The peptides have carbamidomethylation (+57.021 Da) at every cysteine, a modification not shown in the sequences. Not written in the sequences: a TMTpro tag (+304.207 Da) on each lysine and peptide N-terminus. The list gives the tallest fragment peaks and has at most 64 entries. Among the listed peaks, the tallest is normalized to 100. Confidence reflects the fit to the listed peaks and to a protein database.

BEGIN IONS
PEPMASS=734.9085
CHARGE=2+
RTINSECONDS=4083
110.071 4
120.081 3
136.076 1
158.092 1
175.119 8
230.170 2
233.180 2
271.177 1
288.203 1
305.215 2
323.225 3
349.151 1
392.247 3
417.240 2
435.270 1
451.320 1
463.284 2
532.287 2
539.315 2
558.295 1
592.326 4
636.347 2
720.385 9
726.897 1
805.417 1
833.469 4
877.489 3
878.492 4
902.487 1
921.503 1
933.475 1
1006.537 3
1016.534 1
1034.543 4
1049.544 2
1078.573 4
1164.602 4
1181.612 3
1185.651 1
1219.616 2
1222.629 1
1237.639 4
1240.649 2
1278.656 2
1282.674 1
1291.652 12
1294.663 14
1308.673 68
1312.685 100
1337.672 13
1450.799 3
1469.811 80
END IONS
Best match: SAEQLSNFLR 99%
Precursor mass error: +1.2 ppm
Matched intensity: 15%
Bond coverage: 8 of 9
Neutral mass: 1467.802 Da
Residues whose order the peaks leave open: S6-N7
Identified fragments:
175.12	y1+ +R
288.20	y2+ +L
435.27	y3+ +F
636.35	y5+ +SN
877.49	y7+ +QL
1006.54	y8+ +E
392.25	b1+ +S
463.28	b2+ +A
592.33	b3+ +E
720.39	b4+ +Q
833.47	b5+ +L
1034.54	b7+ +SN
1181.61	b8+ +F
158.09	y1-NH3+
271.18	y2-NH3+
532.29	y4-NH3+
902.49	b6-H2O+
1016.53	b7-H2O+
120.08	F immonium
305.22	tag ion

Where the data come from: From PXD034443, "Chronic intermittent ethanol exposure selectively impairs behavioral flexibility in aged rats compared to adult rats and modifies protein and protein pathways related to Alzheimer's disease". The sample analysed here came from Rattus norvegicus. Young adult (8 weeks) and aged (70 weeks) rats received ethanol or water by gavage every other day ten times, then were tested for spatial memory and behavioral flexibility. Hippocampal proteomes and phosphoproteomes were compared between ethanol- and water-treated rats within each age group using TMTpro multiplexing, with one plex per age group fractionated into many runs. Enzyme: trypsin. MS/MS acquired on Q Exactive HF.